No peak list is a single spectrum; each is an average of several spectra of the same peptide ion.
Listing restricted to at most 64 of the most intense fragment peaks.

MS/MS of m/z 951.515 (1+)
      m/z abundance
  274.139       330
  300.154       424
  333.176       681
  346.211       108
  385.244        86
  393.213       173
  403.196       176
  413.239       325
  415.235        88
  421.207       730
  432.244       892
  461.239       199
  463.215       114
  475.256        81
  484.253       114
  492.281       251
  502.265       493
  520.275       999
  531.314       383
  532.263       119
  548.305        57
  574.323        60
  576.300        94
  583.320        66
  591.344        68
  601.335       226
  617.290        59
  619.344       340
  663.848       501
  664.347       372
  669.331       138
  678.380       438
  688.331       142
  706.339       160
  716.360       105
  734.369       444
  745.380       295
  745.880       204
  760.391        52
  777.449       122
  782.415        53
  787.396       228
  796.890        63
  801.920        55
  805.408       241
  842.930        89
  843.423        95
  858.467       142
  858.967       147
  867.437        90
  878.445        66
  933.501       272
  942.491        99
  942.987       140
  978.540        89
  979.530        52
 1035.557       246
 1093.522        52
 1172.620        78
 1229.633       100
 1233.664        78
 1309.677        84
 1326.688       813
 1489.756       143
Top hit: SSVFVVDAK 99%
PTMs: none | Chemical formula: C43H70N10O14 | Intensity explained: 56% | Residues whose order the peaks leave open: none
Peaks accounted for: 333.176 -> y_3+ +DAK, 432.244 -> y_4+ +V, 531.314 -> y_5+ +V, 678.380 -> y_6+ +F, 777.449 -> y_7+ +V, 274.139 -> b_3+ +SSV, 421.207 -> b_4+ +F, 520.275 -> b_5+ +V, 619.344 -> b_6+ +V, 734.369 -> b_7+ +D, 805.408 -> b_8+ +A, 403.196 -> b_4-H2O+, 502.265 -> b_5-H2O+, 601.335 -> b_6-H2O+, 716.360 -> b_7-H2O+, 787.396 -> b_8-H2O+, 393.213 -> a_4+, 492.281 -> a_5+, 591.344 -> a_6+, 933.501 -> precursor-H2O+, 346.211 -> int. VFV, 461.239 -> int. FVVD

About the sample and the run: Taxon: Mus musculus. Fragmented by HCD.